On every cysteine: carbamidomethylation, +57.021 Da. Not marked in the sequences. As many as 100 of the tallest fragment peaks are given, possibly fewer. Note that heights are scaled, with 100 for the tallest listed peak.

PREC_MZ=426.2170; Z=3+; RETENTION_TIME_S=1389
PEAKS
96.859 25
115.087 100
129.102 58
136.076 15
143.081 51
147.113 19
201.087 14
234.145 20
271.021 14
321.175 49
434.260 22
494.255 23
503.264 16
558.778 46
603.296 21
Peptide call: AAEEENKAISSK - 99%
Modified residues: none
Elemental formula: C52H89N15O22
Calculated monoisotopic mass: 1275.6307 Da
Precursor mass error: -1.2 ppm
Share of listed intensity explained: 89%
Cleavages seen: 7 of 11
Observed mass: 1275.629 Da
Peaks accounted for: a2+ = 115.087, y1-H2O+ = 129.102, b2+ = 143.081, y3+ = 321.175, y10-H2O++ = 558.778, y9-H2O++ = 494.255, y4+ = 434.260, y11++ = 603.296, y2+ = 234.145, y1+ = 147.113, y9++ = 503.264, int AE = 201.087

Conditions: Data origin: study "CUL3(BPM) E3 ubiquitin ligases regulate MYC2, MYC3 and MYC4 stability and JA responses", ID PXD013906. Source organism: Arabidopsis thaliana. Recorded for this sample: material: seedlings; genotype: 35S:GFP-BPM6 overexpression; extract: co-immunoprecipitation. Digestion was done with trypsin. Measurements were performed with Q Exactive as the instrument.